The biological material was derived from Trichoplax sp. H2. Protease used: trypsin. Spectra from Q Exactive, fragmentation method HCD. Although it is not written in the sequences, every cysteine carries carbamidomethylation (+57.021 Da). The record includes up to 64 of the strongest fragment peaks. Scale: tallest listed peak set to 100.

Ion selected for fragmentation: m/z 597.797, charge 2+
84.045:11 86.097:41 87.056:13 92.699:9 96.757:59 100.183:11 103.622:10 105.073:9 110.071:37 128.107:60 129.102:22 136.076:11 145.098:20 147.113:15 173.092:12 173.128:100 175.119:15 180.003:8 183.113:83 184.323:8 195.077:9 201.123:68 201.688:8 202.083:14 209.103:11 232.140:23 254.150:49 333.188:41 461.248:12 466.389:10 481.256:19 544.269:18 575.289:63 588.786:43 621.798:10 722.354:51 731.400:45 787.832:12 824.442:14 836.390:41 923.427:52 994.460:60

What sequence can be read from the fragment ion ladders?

The precursor m/z of 597.797 at charge 2+ translates to a neutral mass of 1193.579 Da.

Series: y; read from: C-terminus; start: water plus a proton (19.018):
y1 175.119: +156.101 = R
y2 232.140: +57.021 = G
y3 333.188: +101.048 = T
y4 461.248: +128.060 = Q
y5 575.289: +114.041 = N
y6 722.354: +147.065 = F
y7 836.390: +114.036 = N
y8 923.427: +87.037 = S
y9 994.460: +71.033 = A
From the last y ion up to MH+: 200.13 = a gap consistent with L/I + S, or T + V

Reading, N- to C-terminus: [200.13 Da]ASNFNQTGR (unresolved stretches are given as masses).

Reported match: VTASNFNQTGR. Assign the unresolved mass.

The gap of 200.13 is VT, calculated 200.116.
Peptide mass: 1193.579 Da (calculated).

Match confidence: confident
Explained peaks:
a(2)+	173.13
b(2)-H2O+	183.11
b(2)+	201.12
y(5)+	575.29
y(9)+	994.46
y(8)+	923.43
y(6)+	722.35
b(3)-H2O+	254.15
parent-H2O++	588.79
y(7)+	836.39
y(3)+	333.19
y(2)+	232.14
int TA-CO	145.10
y(1)+	175.12
int SN	202.08
immonium N	87.06
y(4)+	461.25
int TA	173.09
immonium Q-NH3	84.05